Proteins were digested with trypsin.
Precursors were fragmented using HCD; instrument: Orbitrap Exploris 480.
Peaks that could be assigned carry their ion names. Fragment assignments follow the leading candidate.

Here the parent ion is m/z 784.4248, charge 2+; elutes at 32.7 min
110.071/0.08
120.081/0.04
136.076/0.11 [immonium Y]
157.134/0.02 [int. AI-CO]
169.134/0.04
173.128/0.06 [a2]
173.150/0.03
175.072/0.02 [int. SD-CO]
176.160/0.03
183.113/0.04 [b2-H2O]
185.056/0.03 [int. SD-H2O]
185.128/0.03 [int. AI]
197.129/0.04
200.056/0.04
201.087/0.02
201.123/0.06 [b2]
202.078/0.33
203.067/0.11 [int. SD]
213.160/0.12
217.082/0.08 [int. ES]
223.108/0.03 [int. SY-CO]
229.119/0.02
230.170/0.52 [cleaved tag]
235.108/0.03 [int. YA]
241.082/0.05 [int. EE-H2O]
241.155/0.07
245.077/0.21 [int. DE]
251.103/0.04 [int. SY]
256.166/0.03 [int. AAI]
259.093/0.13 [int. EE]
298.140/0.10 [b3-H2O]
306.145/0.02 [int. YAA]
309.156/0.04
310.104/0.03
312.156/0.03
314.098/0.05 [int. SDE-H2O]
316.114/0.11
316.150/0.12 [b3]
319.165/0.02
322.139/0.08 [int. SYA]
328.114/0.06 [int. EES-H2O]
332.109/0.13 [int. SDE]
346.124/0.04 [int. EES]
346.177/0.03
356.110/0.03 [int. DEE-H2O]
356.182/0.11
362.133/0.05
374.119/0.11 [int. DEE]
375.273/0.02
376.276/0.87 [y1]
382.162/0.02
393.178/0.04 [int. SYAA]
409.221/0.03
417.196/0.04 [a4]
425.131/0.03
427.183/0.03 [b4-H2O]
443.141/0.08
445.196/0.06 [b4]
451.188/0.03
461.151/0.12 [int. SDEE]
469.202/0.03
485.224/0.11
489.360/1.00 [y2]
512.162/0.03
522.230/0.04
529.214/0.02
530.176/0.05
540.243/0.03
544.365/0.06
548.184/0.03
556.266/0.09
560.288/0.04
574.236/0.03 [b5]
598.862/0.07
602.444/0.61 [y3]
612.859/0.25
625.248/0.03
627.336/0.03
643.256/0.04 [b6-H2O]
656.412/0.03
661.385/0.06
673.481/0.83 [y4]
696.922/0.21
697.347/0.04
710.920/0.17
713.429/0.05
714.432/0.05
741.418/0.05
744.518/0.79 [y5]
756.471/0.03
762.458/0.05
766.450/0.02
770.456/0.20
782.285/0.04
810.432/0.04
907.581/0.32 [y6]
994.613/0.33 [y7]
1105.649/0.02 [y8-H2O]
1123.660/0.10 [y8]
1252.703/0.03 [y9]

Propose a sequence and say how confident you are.
LSDEESYAAILK(+229.16), very high, 99%

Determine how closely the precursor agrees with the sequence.
With a calculated m/z of 784.4245, the error comes to +0.4 ppm.

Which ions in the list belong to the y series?
y1, y2, y3, y4, y5, y6, y7, y8 and y9.